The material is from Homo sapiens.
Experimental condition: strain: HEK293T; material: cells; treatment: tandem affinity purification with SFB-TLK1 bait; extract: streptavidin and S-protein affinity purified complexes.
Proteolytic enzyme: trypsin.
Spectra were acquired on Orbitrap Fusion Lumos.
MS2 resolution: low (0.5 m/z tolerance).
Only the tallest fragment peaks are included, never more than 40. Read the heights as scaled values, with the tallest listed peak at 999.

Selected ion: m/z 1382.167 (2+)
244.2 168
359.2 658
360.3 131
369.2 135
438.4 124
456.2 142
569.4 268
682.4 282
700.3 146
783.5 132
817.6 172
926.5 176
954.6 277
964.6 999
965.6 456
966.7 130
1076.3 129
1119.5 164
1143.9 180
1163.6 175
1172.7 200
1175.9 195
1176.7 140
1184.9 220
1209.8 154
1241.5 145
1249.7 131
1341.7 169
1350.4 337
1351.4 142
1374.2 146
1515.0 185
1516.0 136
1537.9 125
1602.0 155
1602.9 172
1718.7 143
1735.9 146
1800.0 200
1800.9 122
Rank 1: RSN[Deamidated]SSGNLHM[Oxidation]AGLTASPTPPSSSIITY (moderate, 65%); RSNSSGN[Deamidated]LHM[Oxidation]AGLTASPTPPSSSIITY (very weak, 20%)
Taxon: Homo sapiens
Observed mass: 2762.319 Da
Annotation for the first candidate:
ion	m/z
b2	244.2
b3	359.2
b3 M+1	360.3
b8	817.6
a9	926.5
b9	954.6
y9	964.6
y9 M+1	965.6
b11	1172.7
b24(2+)	1184.9
b25(2+)	1241.5
y12	1249.7
b15	1515.0
b15 M+1	1516.0
b16	1602.0
b16 M+1	1602.9
b18	1800.0
b18 M+1	1800.9